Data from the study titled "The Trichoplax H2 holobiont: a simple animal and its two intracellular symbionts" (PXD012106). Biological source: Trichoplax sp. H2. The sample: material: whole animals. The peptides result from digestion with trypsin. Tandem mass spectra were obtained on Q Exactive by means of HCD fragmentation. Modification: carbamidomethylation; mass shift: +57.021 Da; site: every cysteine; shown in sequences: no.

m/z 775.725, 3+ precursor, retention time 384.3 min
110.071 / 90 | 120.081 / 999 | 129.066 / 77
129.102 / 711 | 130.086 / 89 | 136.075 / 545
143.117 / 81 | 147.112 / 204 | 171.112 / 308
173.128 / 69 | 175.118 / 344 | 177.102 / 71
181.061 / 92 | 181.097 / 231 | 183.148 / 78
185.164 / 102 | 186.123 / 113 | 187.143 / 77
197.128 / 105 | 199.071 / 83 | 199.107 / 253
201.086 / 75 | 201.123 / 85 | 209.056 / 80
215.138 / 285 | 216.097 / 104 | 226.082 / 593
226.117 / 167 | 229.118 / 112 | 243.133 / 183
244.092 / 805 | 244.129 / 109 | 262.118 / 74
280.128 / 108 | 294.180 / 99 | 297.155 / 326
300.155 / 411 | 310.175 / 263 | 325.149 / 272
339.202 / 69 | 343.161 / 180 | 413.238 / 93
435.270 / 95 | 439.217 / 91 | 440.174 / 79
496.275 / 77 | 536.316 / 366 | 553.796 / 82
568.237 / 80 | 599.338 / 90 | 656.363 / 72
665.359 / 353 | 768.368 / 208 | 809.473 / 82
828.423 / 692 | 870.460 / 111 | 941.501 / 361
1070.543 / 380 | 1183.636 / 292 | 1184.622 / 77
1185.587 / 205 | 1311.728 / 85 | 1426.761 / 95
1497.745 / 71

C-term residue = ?
That is arginine (R).

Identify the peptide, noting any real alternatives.
ENVDQAELDKLEIYETFIR - 99%

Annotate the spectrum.
120.081 imm(F); 244.092 b2; 828.423 y6; 226.082 b2-H2O; 136.075 imm(Y); 1070.543 y8; 536.316 y4; 941.501 y7; 665.359 y5; 175.118 y1; 1183.636 y9; 215.138 int. EL-CO; 325.149 b3-H2O; 243.133 int. EL; 343.161 b3; 229.118 int. LD; 870.460 y14++; 244.129 int. DK; 216.097 a2; 435.270 y3; 1426.761 y11; 201.123 int. LD-CO; 1311.728 y10; 568.237 b5-H2O; 440.174 b4-H2O; 201.086 int. AE; 656.363 y10++; 1497.745 b13

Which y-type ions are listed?
y1, y3, y4, y5, y6, y7, y8, y9, y10, y11 and y14.

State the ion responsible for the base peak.
Ion imm(F) is the peak at m/z 120.081: the immonium ion of phenylalanine.

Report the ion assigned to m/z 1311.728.
m/z 1311.728 corresponds to y10, i.e. the last 10 residues (KLEIYETFIR), charge 1+.

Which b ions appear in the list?
b2, b3 and b13.